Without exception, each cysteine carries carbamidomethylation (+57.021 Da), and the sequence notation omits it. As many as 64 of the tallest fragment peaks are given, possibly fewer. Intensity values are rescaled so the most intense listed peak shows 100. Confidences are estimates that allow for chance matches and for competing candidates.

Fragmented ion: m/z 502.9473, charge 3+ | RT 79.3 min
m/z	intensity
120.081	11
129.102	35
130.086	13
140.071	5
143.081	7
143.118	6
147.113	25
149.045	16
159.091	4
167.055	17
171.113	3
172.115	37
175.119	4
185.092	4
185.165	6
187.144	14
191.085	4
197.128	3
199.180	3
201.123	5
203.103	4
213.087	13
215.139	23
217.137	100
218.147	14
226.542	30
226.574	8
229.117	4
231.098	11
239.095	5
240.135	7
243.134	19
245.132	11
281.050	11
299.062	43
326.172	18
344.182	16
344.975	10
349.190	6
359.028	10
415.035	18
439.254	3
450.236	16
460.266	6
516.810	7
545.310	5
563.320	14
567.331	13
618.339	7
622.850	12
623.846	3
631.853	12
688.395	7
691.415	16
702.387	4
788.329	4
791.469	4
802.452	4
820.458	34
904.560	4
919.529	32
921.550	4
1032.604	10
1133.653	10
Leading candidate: MLETLVEKLTMAK - 99%
Elemental formula: C66H119N15O20S2; Error: +0.2 ppm; Intensity explained: 64%; Bond coverage: 12 of 12; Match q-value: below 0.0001; From protein: Peptidase family protein (Ferpe_1936, H9UEP2); Residues: 1-13
Labelled peaks:
a2	217.14
y1-18	129.10
y7	820.46
y8	919.53
y1	147.11
int TL	215.14
int LE	243.13
int LET-18	326.17
y6	691.42
y4	450.24
int LET	344.18
y5	563.32
y2	218.15
int TL-28	187.14
y1-17	130.09
int ET-18	213.09
y10^2	567.33
y11-18^2	622.85
y11^2	631.85
int ET	231.10
b2	245.13
y10	1133.65
y9	1032.60
y9^2	516.81
y12^2	688.40
y3	349.19
y8^2	460.27
y2-17	201.12
y5-18	545.31
y7-18	802.45
int ET-28	203.10
int VE	229.12
int TL-18	197.13

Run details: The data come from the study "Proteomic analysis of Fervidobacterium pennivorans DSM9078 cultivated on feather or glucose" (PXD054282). The sample comes from Fervidobacterium pennivorans DSM 9078. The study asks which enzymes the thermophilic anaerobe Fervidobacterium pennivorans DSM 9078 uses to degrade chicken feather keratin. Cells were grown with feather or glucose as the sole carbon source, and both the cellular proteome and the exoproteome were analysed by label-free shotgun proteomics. Recorded for this sample: strain: DSM 9078; genome: CP003260. Proteolysis was carried out with trypsin. Instrument = Orbitrap Exploris 480.